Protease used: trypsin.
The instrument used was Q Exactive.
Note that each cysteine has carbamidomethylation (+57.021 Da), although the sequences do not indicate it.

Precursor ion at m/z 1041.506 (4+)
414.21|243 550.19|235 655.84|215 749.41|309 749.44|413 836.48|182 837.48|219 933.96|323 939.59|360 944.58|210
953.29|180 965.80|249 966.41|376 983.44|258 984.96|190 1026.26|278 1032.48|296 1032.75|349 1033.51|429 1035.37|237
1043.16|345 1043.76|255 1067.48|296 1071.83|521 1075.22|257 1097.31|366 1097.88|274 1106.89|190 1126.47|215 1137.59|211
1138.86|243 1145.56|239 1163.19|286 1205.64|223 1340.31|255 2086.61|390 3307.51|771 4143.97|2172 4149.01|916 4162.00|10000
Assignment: VQWKVDN[Deamidated]ALQSGNSQESVTEQDSKDSTYSLSSTLTLSK selected as M+1
Confidence: outside chance, 30%
Not ruled out: VQWKVDNALQ[Deamidated]SGNSQESVTEQDSKDSTYSLSSTLTLSK selected as M+1 - outside chance, 10%; VQWKVDN[Deamidated]ALQSGN[Deamidated]SQESVTEQDSKDSTYSLSSTLTLSK - outside chance, 5%
Interpreted peaks, assuming the first:
ion	m/z
p	4162.00
b29 3+	1071.83
y7	749.44
y31 3+	1097.88
b3	414.21
y21 2+	1145.56
y8 iso1	837.48
b12-NH3 2+	655.84
y8	836.48